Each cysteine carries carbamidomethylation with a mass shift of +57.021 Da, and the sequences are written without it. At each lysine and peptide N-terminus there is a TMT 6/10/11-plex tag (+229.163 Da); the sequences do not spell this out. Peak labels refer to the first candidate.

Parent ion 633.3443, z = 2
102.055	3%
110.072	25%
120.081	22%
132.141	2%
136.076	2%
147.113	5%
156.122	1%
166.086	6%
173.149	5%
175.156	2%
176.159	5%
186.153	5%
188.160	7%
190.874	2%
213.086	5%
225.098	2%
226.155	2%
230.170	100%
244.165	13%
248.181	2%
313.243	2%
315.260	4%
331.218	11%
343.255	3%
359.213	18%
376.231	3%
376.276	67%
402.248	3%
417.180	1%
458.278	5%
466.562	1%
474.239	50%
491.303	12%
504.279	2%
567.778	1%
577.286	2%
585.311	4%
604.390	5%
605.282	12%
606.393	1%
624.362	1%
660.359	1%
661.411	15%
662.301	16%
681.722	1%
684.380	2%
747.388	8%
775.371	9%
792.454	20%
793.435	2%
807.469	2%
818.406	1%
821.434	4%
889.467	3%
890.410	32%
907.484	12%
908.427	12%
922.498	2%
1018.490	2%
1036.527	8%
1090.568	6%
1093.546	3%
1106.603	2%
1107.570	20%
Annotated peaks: {"102.055": "immonium E", "230.170": "whole tag", "331.218": "a1", "359.213": "b1", "376.276": "y1", "417.180": "internal-DMGL", "474.239": "b2", "491.303": "y2", "577.286": "a3", "604.390": "y3", "605.282": "b3", "661.411": "y4", "662.301": "b4", "792.454": "y5", "889.467": "y6-H2O", "890.410": "b6", "907.484": "y6"}
Best hit: EDMGLDK (99%)
Monoisotopic mass: 1264.6739 Da
Error: +0.1 ppm
Protein: Serine/threonine-protein kinase SIK3 (SIK3, Q9Y2K2)
Protein positions: 354-360
Taxon: Homo sapiens
Measured neutral mass: 1264.674 Da
Peptide ends: one end was not made by the enzyme
Order not fixed by the main ion series: none

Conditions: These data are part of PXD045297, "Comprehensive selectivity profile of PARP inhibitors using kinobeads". The sample material stems from Homo sapiens. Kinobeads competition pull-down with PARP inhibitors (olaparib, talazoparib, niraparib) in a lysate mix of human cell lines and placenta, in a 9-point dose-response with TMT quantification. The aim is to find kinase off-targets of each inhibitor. Digestion protease: trypsin.